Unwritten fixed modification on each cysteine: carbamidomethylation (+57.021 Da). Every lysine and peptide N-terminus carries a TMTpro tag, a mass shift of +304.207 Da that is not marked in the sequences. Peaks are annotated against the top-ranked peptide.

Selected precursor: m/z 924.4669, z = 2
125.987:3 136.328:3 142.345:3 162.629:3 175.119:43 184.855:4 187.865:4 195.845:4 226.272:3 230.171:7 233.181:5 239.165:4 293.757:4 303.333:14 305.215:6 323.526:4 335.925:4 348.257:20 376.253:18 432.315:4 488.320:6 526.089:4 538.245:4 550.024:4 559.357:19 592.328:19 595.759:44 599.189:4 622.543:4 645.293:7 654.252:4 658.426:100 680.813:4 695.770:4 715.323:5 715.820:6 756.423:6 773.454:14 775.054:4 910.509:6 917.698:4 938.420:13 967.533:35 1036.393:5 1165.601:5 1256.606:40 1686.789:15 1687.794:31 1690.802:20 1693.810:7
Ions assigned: y1 = 175.119 | y4 = 488.320 | y5 = 559.357 | y6 = 658.426 | y7 = 773.454 | y8 = 910.509 | y9 = 967.533 | y11 = 1256.606 | b1 = 376.253 | b3 = 592.328 | b6 = 938.420 | b7(2+) = 538.245 | b8(2+) = 595.759 | b9(2+) = 645.293 | b10(2+) = 680.813 | y7-17 = 756.423 | b11-18(2+) = 715.323 | a1 = 348.257 | tag ion = 305.215 | b11-18(2+) 13C = 715.820
Ranked matches:
1. ATDCEGHDVASLLR (confident)
Theoretical neutral mass: 1846.9168 Da | Intensity explained: 69% | Bonds covered: 9 of 13 | Protein: Hexokinase-1 (Hk1, P05708) | Protein positions: 625-638 | Neutral mass: 1846.919 Da | Order not fixed by the main ion series: T2-D3, C4-E5, S11-L13

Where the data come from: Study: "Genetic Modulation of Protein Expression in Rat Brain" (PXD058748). The sample was taken from Rattus norvegicus. Conditions of this sample: material: whole brain. Cleavage enzyme: trypsin. Measured on Orbitrap Fusion (HCD).